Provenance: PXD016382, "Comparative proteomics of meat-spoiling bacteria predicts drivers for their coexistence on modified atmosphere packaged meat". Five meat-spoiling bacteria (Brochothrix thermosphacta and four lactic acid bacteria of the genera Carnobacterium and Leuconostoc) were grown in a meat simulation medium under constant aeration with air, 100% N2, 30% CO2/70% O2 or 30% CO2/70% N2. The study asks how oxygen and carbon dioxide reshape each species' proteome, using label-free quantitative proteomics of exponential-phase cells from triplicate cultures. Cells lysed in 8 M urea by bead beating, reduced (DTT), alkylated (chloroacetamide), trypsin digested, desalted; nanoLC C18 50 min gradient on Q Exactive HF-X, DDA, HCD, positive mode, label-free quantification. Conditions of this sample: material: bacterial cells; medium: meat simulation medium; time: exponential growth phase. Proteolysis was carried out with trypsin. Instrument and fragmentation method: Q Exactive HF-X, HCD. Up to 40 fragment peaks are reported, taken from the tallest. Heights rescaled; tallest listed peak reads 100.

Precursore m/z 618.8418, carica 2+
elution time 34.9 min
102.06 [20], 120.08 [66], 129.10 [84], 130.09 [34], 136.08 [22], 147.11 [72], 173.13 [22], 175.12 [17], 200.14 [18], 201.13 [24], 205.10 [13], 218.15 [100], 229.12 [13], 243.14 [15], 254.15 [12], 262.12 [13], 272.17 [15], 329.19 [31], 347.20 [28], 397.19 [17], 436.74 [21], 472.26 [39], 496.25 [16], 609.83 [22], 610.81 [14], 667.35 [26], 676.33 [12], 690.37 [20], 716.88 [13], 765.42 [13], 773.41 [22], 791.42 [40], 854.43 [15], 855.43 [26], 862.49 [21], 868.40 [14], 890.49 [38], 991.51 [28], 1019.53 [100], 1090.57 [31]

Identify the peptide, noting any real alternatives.
LRSDFATVEAK
Confidence: 0.99

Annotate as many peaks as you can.
* 218.15 = y2
* 1019.53 = b9
* 129.10 = y1-H2O
* 147.11 = y1
* 120.08 = Imm-F
* 791.42 = b7
* 472.26 = b4
* 890.49 = b8
* 130.09 = y1-NH3
* 1090.57 = b10
* 329.19 = y3-H2O
* 347.20 = y3
* 201.13 = y2-NH3
* 609.83 = precursor-H2O++
* 773.41 = b7-H2O
* 436.74 = b8-H2O++
* 862.49 = a8
* 102.06 = Imm-E
* 690.37 = b6
* 200.14 = y2-H2O
* 765.42 = y7
* 229.12 = internal VE

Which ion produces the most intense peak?
m/z 218.15, ion y2, the last 2 residues (AK), charge 1+.